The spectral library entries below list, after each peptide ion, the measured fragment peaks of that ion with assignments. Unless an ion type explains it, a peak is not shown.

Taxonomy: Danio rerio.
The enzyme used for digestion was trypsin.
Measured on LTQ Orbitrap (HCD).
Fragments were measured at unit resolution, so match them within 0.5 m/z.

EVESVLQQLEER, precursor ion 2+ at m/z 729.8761
175.12 20 = y1
201.15 67 = a2
211.19 44 = b2-H2O
229.07 40 = b2
304.16 24 = y2
427.07 40 = b4-H2O
433.19 28 = y3
445.18 22 = b4
526.19 22 = b5-H2O
546.26 32 = y4
657.42 13 = b6
674.27 33 = y5
785.43 23 = b7
802.38 75 = y6
803.38 42 = y6 13C
915.39 100 = y7
998.52 10 = a9
1014.68 21 = y8
1026.48 7 = b9
1101.58 23 = y9
1230.58 25 = y10
Confidence in the match: secure, 99%

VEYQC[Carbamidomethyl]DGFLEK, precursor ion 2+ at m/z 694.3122
129.06 68 = y1-H2O
136.16 82 = Imm-Y
147.08 46 = y1
201.20 92 = a2
229.16 93 = b2
276.21 28 = y2
520.13 30 = b4
575.26 27 = y5-H2O
580.28 34 = y9 2+
593.43 61 = y5
662.29 30 = b5-H2O
685.55 56 = p-H2O 2+
708.34 42 = y6
868.38 100 = y7
996.40 31 = y8
997.49 17 = y8 13C
1159.51 95 = y9
1160.55 45 = y9 13C
1288.56 16 = y10
1289.57 8 = y10 13C
Confidence in the match: secure, 99%

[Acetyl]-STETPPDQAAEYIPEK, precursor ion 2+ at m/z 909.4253
129.21 11 = y1-H2O
136.19 11 = Imm-Y
147.09 9 = y1
213.15 40 = b2-H2O
231.18 13 = b2
276.14 13 = y2
332.03 21 = a3
342.23 20 = b3-H2O
360.11 21 = b3
373.23 67 = y3
374.20 14 = y3 13C
443.13 9 = b4-H2O
461.26 14 = b4
679.53 100 = y12 2+
849.47 21 = y7
1163.52 11 = y10
1357.74 46 = y12
1587.77 9 = y14
Confidence in the match: secure, 99%